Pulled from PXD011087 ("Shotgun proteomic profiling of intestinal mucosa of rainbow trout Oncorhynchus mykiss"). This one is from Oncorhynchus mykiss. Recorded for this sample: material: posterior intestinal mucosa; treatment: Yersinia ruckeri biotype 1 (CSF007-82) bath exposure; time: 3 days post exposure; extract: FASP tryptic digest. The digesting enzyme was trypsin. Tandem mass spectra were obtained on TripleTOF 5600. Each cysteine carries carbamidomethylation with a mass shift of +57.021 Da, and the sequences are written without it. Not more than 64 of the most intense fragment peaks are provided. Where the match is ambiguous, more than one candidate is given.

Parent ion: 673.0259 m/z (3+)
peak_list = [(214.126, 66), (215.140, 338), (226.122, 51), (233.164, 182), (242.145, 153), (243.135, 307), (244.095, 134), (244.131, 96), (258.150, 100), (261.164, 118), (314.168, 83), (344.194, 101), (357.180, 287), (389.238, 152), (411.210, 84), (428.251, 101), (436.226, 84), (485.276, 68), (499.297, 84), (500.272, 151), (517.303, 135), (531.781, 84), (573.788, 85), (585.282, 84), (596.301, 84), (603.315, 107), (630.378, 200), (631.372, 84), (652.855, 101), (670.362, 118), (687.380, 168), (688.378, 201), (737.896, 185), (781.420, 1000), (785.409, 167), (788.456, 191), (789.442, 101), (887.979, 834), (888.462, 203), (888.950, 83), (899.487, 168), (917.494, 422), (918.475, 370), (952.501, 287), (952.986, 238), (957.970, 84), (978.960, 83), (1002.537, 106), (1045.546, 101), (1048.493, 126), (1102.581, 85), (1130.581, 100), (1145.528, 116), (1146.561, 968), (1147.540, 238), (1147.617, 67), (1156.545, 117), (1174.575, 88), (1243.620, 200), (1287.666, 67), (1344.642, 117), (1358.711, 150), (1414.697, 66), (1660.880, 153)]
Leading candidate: LENVSVALEFLDRENIR, probability 0.99
Formula: C88H145N25O29
Theoretical neutral mass: 2016.0640 Da
Precursor mass error: -4.0 ppm
Share of listed intensity explained: 42%
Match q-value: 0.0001
Precursor neutral mass: 2016.056 Da
Order not fixed by the main ion series: L11-D12, R13-R17
Peak assignments:
781.42 y13++
887.98 y15++
215.14 a2+
243.14 b2+
952.50 y16++
357.18 b3+
688.38 y11++
737.90 y12++
687.38 y5+
1660.88 y14+
1358.71 y11-NH3+
244.10 EN internal
670.36 y5-NH3+
652.86 y10++
1045.55 y8-NH3+
344.19 y5++
1174.58 y9-NH3+
1102.58 b10+
531.78 y8++
596.30 y9++
1287.67 y10-NH3+